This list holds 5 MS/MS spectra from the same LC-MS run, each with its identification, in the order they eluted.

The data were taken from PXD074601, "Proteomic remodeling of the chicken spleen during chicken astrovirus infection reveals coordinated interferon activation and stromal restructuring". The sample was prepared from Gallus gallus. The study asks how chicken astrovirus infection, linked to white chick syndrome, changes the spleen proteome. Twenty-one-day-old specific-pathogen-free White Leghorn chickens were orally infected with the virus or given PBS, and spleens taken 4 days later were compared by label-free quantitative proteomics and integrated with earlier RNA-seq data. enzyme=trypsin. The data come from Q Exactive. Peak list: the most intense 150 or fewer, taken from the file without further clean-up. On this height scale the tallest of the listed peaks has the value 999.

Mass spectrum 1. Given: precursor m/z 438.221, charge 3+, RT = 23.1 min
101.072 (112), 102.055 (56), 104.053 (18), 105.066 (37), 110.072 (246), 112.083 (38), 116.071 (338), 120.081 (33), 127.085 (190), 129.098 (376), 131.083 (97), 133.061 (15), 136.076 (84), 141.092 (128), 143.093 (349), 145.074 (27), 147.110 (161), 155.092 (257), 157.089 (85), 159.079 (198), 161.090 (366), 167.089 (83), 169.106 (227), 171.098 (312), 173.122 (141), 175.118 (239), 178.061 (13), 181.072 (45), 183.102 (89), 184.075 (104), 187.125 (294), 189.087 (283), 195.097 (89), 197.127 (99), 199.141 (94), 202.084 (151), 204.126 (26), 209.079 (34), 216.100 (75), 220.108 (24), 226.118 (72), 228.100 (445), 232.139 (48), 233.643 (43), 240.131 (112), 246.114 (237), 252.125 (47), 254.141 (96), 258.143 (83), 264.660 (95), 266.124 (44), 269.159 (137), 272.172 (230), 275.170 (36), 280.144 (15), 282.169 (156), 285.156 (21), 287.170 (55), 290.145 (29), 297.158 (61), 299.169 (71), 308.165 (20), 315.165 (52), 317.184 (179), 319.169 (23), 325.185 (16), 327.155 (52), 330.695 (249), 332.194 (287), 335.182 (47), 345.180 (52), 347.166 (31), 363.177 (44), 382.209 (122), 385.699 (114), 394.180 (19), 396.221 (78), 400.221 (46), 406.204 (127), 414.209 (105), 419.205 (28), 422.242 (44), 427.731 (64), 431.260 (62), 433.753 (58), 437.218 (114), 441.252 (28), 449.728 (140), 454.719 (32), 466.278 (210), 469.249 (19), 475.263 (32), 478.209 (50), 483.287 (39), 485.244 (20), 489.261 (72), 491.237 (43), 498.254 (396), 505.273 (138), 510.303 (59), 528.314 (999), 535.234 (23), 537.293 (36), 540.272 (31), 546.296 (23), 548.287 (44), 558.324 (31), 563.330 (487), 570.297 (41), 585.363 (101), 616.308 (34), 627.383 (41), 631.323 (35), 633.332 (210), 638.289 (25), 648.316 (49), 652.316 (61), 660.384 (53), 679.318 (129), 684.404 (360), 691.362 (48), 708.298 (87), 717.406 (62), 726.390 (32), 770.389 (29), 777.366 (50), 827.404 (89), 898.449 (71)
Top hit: TLEDQGVTHNAK
P(correct): 0.90
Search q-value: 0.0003; From protein: Negative regulator of ubiquitin like proteins 1 (NUB1, E1BZ00); Organism: Gallus gallus
Matched peaks: 101.07: imm Q, 102.06: imm E, 110.07: imm H, 147.11: y1, 197.13: b2-H2O, 315.17: y3-NH3, 332.19: y3, 335.18: y6²⁺, 427.73: y8²⁺, 469.25: y4, 485.24: y9²⁺, 491.24: b9²⁺, 570.30: y5, 726.39: y7
Probably co-isolated: STGVPVGQK, charge 2, m/z 436.75; its peaks: 189.09: b2, 275.17: y2, 345.18: b4, 431.26: y4, 528.31: y5, 627.38: y6, 684.40: y7

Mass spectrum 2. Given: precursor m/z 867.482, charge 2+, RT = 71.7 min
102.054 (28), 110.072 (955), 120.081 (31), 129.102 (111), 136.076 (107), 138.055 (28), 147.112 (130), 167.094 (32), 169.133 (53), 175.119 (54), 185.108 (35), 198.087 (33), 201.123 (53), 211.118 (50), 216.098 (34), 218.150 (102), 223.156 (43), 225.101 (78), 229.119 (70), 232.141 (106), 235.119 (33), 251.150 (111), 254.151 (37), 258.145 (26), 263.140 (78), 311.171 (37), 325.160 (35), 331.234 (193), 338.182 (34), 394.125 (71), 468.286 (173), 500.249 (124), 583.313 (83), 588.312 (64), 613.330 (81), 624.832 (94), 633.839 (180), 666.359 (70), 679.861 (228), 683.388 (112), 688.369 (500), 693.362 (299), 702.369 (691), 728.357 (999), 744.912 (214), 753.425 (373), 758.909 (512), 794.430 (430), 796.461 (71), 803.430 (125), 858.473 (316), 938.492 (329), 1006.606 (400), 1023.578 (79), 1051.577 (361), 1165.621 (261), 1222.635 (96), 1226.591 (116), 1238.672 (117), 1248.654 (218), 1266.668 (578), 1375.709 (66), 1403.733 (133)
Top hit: VELRDDPIINTHLAK
P(correct): 0.99
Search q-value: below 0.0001; From protein: Proteasome 26S subunit, non-ATPase 11 (PSMD11, A0A8V0ZZV1); Organism: Gallus gallus
Matched peaks: 102.05: imm E, 110.07: imm H, 129.10: y1-H2O, 147.11: y1, 198.09: int NT-H2O, 201.12: a2, 216.10: int NT, 218.15: y2, 223.16: int HL-CO, 229.12: b2, 251.15: int HL, 331.23: y3, 468.29: y4, 500.25: int LRDD, 583.31: b10²⁺, 613.33: b5, 624.83: b11-H2O²⁺, 633.84: b11²⁺, 666.36: y6-NH3, 683.39: y6, 688.37: y12-NH3²⁺, 693.36: b12-H2O²⁺, 702.37: b12²⁺, 728.36: b6, 744.91: y13-NH3²⁺, 753.43: y13²⁺, 758.91: b13²⁺, 794.43: b14²⁺, 796.46: y7, 858.47: precursor-H2O²⁺, 938.49: b8, 1006.61: y9, 1023.58: a9, 1051.58: b9, 1165.62: b10, 1238.67: a11, 1248.65: b11-H2O, 1266.67: b11, 1403.73: b12

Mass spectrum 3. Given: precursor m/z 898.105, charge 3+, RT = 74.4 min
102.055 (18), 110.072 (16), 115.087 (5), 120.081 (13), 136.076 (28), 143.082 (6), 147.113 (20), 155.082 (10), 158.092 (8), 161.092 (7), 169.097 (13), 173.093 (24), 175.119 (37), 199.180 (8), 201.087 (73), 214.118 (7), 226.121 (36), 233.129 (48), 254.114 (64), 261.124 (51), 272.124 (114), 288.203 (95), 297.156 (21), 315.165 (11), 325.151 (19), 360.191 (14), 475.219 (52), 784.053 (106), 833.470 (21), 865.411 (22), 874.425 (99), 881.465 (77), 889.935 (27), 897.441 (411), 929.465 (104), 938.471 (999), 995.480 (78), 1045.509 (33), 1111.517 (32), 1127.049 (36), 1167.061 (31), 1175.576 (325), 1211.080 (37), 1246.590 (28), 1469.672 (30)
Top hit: EAAAPYVDPPVREETADGRPYNFK
P(correct): 0.90
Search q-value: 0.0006
Matched peaks: 102.06: a1, 115.09: int AA-CO, 120.08: imm F, 136.08: imm Y, 143.08: int AA, 147.11: y1, 169.10: int AP, 173.09: a2, 201.09: b2, 214.12: int AAA, 233.13: int PY-CO, 254.11: b3-H2O, 261.12: int PY, 272.12: b3, 325.15: b4-H2O, 360.19: int PYV, 475.22: int PYVD, 881.47: y7, 889.94: y15²⁺, 929.47: y16-H2O²⁺, 938.47: y16²⁺, 1045.51: y18²⁺, 1127.05: y19²⁺, 1167.06: y20-NH3²⁺, 1175.58: y20²⁺, 1211.08: y21²⁺

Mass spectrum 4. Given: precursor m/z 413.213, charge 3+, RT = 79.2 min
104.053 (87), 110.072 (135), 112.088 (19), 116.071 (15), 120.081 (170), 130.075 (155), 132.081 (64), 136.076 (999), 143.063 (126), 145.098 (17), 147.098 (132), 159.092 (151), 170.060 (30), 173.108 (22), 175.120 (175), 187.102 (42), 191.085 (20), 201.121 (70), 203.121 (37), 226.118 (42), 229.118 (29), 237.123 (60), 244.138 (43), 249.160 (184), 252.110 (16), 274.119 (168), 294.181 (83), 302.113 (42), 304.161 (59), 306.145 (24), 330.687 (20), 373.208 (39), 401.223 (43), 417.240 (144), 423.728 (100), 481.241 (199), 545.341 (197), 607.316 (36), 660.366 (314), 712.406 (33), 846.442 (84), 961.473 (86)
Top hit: YIDWDKLER
P(correct): 0.99
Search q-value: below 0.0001; From protein: Protein kinase C (PRKCB, A0A1D5PUY5); Organism: Gallus gallus
Matched peaks: 112.09: imm R-NH3, 136.08: imm Y, 159.09: imm W, 175.12: y1, 229.12: int ID, 249.16: a2, 274.12: int DW-CO, 302.11: int DW, 304.16: y2, 330.69: y5²⁺, 417.24: y3, 423.73: y6²⁺, 481.24: y7²⁺, 545.34: y4, 660.37: y5, 846.44: y6, 961.47: y7

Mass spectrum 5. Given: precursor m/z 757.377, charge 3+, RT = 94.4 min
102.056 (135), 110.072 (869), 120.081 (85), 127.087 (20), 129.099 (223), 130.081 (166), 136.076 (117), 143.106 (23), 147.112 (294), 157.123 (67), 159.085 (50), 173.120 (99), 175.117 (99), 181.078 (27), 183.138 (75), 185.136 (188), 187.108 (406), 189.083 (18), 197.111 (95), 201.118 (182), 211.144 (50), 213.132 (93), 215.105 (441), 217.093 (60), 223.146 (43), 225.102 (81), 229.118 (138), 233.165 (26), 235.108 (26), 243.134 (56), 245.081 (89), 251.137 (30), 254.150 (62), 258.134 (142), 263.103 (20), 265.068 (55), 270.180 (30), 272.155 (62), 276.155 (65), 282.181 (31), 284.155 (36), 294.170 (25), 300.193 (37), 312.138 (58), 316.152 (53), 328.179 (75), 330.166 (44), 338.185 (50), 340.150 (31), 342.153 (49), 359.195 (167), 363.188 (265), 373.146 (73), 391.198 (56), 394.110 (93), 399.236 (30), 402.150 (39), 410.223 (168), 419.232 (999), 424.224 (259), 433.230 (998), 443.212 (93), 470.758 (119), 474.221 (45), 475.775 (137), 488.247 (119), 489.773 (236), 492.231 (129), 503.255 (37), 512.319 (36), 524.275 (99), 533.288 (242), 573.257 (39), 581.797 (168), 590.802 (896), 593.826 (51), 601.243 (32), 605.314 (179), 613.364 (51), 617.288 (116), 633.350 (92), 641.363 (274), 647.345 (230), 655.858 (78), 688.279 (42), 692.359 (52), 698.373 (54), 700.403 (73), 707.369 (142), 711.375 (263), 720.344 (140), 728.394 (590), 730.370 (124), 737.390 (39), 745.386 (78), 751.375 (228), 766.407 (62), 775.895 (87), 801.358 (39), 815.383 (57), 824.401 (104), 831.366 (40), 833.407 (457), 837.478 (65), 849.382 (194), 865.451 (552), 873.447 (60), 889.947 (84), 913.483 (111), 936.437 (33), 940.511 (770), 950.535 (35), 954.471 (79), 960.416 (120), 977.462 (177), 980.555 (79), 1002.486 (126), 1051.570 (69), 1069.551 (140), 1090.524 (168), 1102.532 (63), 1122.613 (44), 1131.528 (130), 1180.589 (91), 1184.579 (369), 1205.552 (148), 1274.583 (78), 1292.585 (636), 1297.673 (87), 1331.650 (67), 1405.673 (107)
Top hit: IRELESHISDLQEDLESEK
P(correct): 0.99
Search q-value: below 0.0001; From protein: Myosin-11 (MYH11, P10587); Organism: Gallus gallus
Matched peaks: 102.06: imm E, 110.07: imm H, 127.09: b2-NH3²⁺, 147.11: y1, 229.12: int DL, 243.13: int EL, 276.16: y2, 316.15: int ISD, 330.17: int LES, 338.19: int SHI, 363.19: y3, 399.24: b3, 424.22: b7-H2O²⁺, 433.23: b7²⁺, 474.22: y4-H2O, 489.77: b8²⁺, 492.23: y4, 512.32: b4, 533.29: b9²⁺, 581.80: b10-H2O²⁺, 590.80: b10²⁺, 605.31: y5, 613.36: a5, 641.36: b5, 647.35: b11²⁺, 700.40: a6, 711.38: b12²⁺, 720.34: y6, 728.39: b6, 751.38: precursor-H2O³⁺, 775.90: b13²⁺, 815.38: y14²⁺, 824.40: b14-H2O²⁺, 831.37: y7-H2O, 833.41: b14²⁺, 849.38: y7, 865.45: b7, 889.95: b15²⁺, 954.47: b16²⁺, 960.42: y8-NH3, 1090.52: y9, 1180.59: b10, 1205.55: y10, 1274.58: y11-H2O, 1292.59: y11, 1405.67: y12
Probably co-isolated: DVIDEPILEEPSR, charge 2, m/z 756.39; its peaks: 175.12: y1, 443.21: b4, 488.25: y4, 617.29: y5, 730.37: y6, 940.51: y8, 1069.55: y9, 1184.58: y10